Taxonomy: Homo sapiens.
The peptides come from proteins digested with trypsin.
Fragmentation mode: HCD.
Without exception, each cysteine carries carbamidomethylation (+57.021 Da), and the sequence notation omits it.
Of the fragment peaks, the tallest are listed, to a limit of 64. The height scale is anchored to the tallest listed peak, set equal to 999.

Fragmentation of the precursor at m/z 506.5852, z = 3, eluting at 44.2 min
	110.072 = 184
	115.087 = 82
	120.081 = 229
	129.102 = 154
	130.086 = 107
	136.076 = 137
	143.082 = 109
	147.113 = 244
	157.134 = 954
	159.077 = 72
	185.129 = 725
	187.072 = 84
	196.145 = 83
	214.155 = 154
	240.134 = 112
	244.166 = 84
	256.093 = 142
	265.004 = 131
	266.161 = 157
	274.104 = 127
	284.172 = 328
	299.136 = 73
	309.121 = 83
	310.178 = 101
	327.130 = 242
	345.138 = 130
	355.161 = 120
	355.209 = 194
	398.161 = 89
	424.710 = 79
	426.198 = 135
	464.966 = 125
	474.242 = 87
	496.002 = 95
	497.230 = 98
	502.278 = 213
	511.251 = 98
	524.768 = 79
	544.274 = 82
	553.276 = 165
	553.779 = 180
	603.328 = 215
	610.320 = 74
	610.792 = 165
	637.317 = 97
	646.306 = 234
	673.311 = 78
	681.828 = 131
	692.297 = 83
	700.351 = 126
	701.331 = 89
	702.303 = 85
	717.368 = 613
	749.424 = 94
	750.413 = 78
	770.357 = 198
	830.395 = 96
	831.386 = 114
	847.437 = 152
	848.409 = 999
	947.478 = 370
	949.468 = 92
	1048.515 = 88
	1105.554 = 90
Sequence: (ac)-LAADGTVMNTFAHK
Conf.: 0.99
Formula: C66H104N18O21S | Precursor mass error: -0.4 ppm | Share of listed intensity explained: 56% | Protein match: Heat shock protein beta-7 (HSPB7, Q9UBY9) | Stretches of unproven order: none
Assigned peaks: {"immonium H": 110.072, "int AA-CO": 115.087, "immonium F": 120.081, "y1-H2O": 129.102, "y1-NH3": 130.086, "int AA": 143.082, "y1": 147.113, "int GT": 159.077, "int AD": 187.072, "int DGT-H2O": 256.093, "y2-H2O": 266.161, "int DGT": 274.104, "y2": 284.172, "int ADGT": 345.138, "y3": 355.209, "y7^2": 424.710, "y8^2": 474.242, "y4": 502.278, "y9^2": 524.768, "y10-H2O^2": 544.274, "y10^2": 553.276, "y10^2 isotope": 553.779, "y5": 603.328, "y11^2": 610.792, "y12^2": 646.306, "y13-NH3^2": 673.311, "y13^2": 681.828, "y6": 717.368, "y7-H2O": 830.395, "y7-NH3": 831.386, "y7": 848.409, "y8": 947.478, "y10": 1105.554}